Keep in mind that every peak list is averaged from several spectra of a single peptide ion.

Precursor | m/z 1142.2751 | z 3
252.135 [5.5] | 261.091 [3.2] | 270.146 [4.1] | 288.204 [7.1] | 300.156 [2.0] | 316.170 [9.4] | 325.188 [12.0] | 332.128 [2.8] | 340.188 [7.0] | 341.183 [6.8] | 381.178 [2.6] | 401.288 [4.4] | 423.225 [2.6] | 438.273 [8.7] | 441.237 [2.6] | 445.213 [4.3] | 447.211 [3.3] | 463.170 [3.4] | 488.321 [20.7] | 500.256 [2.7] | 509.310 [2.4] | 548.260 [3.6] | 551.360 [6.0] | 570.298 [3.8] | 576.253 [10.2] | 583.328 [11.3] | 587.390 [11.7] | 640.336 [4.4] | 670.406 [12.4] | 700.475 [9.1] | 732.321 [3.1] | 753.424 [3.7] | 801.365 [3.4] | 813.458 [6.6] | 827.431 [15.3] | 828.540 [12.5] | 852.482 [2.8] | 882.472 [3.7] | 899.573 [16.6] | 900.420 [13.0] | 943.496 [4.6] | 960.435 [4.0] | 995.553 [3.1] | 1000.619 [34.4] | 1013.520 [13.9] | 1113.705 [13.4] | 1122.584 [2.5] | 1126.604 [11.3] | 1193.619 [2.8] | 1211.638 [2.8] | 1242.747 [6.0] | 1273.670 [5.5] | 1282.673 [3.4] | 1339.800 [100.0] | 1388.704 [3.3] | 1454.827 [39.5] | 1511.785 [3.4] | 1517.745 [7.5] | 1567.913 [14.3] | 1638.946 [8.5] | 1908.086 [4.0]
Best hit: ALMMEPQVLLFDEPTAALDPEITAQIVSIIR
Reliability: 99%
Next best: nothing close
PTMs: none; Monoisotopic mass: 3423.8034 Da; Matched intensity: 80%; Bond coverage: 23 of 30; Protein's organism: Escherichia coli
Matched peaks: 252.135 internal PTA-18, 261.091 internal ME, 270.146 internal PTA, 288.204 y2, 300.156 internal ALD, 316.170 b3, 325.188 internal PQV, 340.188 internal PEI, 341.183 internal PTAA, 401.288 y3, 438.273 internal PQVL, 441.237 internal PEIT, 447.211 b4, 488.321 y4, 548.260 a5, 551.360 internal PQVLL, 576.253 b5, 587.390 y5, 640.336 internal PEITAQ, 670.406 y12^2, 700.475 y6, 801.365 b7, 828.540 y7, 899.573 y8, 1000.619 y9, 1013.520 b9, 1113.705 y10, 1126.604 b10, 1242.747 y11, 1273.670 b11, 1339.800 y12, 1388.704 b12, 1454.827 y13, 1517.745 b13, 1567.913 y14, 1638.946 y15, 1908.086 y18

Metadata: organism=Escherichia coli. For these spectra the fragmentation method was HCD.